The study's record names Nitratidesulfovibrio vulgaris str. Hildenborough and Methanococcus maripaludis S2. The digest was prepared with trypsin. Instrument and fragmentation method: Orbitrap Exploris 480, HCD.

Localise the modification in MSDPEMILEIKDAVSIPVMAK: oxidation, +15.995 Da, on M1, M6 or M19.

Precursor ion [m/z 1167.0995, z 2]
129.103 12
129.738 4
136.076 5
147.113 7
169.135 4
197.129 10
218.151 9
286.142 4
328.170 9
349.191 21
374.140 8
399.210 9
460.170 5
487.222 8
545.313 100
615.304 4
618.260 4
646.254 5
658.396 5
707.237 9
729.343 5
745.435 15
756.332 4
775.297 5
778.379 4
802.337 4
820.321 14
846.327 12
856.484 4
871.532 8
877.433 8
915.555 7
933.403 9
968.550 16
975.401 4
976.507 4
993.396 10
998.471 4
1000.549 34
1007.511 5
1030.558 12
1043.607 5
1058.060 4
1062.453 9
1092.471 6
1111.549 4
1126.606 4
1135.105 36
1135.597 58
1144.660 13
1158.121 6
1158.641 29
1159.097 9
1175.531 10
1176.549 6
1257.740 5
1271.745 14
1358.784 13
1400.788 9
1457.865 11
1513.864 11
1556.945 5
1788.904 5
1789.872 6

Ion(s) y18++ at 1000.549 and y19++ at 1058.060: match for M6, no match for M1. Fits M6, not M19: y3 at 349.191, y5 at 545.313 and y11 at 1158.641. Modification site M6, peptide MSDPEM[+15.9949]ILEIKDAVSIPVMAK.

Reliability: confident
Fragment ions:
- 129.103: y1-H2O
- 147.113: y1
- 169.135: internal-PV-CO
- 197.129: internal-PV
- 218.151: y2
- 328.170: internal-PVM
- 349.191: y3
- 374.140: internal-PEM[+15.9949]
- 487.222: internal-PEM[+15.9949]I
- 545.313: y5
- 658.396: y6
- 707.237: b6
- 745.435: y7
- 820.321: b7
- 933.403: b8
- 968.550: y18-CH4SO++
- 1000.549: y18++
- 1030.558: y10
- 1058.060: y19++
- 1062.453: b9
- 1158.641: y11
- 1175.531: b10
- 1271.745: y12
- 1400.788: y13
- 1513.864: y14
- 1788.904: b16
Apparently also in the isolation window: DVAIDTYVVTITATPSKVAELK/2 at m/z 1167.65, with b3 286.142, b6 615.304, y8 871.532, b8 877.433, b9 976.507, y10 1043.607, y11 1144.660, y12 1257.740, y13 1358.784, y14 1457.865